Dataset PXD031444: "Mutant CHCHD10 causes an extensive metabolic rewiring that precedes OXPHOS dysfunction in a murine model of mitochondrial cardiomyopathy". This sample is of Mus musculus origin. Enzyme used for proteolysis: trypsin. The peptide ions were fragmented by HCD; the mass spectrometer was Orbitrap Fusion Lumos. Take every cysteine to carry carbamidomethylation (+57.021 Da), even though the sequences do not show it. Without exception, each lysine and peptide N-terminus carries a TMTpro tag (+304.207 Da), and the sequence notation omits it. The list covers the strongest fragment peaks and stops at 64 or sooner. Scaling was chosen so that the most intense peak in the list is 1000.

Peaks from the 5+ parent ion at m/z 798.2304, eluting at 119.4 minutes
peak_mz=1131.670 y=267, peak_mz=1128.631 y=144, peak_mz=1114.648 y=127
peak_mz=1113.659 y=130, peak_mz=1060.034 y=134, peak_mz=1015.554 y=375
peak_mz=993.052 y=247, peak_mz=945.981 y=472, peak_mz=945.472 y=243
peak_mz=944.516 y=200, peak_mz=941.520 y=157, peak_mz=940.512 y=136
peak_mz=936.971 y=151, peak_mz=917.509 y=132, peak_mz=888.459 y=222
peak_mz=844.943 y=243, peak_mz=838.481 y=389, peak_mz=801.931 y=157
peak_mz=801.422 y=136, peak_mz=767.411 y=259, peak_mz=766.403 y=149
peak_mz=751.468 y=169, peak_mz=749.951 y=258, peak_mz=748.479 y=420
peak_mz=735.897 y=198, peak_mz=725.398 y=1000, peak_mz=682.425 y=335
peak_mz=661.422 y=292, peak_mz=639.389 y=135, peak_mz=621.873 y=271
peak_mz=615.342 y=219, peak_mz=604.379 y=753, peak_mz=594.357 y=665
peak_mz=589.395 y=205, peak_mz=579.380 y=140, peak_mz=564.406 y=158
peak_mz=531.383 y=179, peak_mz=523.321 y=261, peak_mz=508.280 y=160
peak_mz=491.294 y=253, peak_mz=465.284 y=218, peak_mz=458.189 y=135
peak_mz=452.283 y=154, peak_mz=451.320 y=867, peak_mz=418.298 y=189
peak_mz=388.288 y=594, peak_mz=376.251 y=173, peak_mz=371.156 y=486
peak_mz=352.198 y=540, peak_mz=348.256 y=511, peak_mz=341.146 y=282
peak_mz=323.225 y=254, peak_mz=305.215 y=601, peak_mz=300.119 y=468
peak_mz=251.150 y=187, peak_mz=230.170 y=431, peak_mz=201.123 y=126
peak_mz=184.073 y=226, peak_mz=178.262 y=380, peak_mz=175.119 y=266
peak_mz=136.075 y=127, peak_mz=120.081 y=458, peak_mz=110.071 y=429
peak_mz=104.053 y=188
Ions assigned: 104.05 (immonium M) | 120.08 (immonium F) | 175.12 (y1) | 305.22 (tag ion) | 348.26 (a1) | 376.25 (b1) | 523.32 (b2) | 594.36 (b3) | 661.42 (internal IDK) | 682.43 (y6) | 725.40 (b4) | 735.90 (y14^2) | 749.95 (b8^2) | 801.42 (y15^2) | 801.93 (y15^2 iso1) | 838.48 (b5) | 844.94 (y16^2) | 888.46 (y17^2) | 936.97 (y18-NH3^2) | 945.47 (y18^2) | 945.98 (y18^2 iso1) | 993.05 (b12^2)
Interpretation: AFAMIIDKLEEDINSSMTNSTAASRPPVTLR
Assignment confidence: good
Modified residues: only the fixed ones; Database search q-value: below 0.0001; From protein: Poly(rC)-binding protein 1 (Pcbp1, P60335); Protein positions: 71-101; Protein's organism: Mus musculus; Stretches of unproven order: I6-K8, L9-D12, T18-R25, P26-L30